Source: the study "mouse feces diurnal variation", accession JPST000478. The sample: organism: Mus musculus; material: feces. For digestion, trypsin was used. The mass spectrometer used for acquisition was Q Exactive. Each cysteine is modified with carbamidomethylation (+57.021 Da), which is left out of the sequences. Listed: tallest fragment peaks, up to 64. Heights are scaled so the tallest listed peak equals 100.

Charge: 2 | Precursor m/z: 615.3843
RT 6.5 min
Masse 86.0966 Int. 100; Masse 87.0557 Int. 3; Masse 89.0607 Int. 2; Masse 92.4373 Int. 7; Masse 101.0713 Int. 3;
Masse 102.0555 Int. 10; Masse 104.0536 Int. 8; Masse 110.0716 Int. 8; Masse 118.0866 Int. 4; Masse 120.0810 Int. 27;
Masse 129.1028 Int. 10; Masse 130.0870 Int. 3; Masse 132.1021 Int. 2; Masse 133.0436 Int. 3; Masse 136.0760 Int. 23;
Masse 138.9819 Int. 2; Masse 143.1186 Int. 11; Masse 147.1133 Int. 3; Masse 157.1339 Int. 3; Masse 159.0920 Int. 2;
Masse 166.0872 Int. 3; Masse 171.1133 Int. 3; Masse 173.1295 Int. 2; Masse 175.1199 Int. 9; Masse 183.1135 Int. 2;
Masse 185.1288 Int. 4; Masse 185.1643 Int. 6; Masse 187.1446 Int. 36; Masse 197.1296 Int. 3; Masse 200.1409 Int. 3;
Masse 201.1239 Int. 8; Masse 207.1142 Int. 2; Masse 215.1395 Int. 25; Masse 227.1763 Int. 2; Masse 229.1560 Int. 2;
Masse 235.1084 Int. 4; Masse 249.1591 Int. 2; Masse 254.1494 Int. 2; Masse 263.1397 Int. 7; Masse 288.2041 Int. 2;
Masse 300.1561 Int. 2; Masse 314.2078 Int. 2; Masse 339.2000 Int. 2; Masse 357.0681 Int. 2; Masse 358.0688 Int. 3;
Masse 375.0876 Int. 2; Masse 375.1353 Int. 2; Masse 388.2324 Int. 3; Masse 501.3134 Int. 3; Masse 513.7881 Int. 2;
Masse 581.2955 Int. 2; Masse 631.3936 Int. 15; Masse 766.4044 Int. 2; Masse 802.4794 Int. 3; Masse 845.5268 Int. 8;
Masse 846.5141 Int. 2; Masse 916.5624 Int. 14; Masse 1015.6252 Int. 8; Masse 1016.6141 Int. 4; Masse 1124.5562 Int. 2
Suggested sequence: TLVATLPVFLR
Probability: 99%
Other candidates: -
Elemental formula: C59H100N14O14
Monoisotopic mass: 1228.7543 Da
Bond coverage: 6 of 10
Precursor neutral mass: 1228.754 Da
Order taken from the database: T1-L2, T5-L6, P7-F9
Assignments: {"86.0966": "Imm-L/I", "120.0810": "Imm-F", "143.1186": "internal VA-CO", "171.1133": "internal VA", "175.1199": "y1", "187.1446": "a2", "197.1296": "b2-H2O", "215.1395": "b2", "288.2041": "y2", "314.2078": "b3", "631.3936": "y5", "845.5268": "y7", "916.5624": "y8", "1015.6252": "y9"}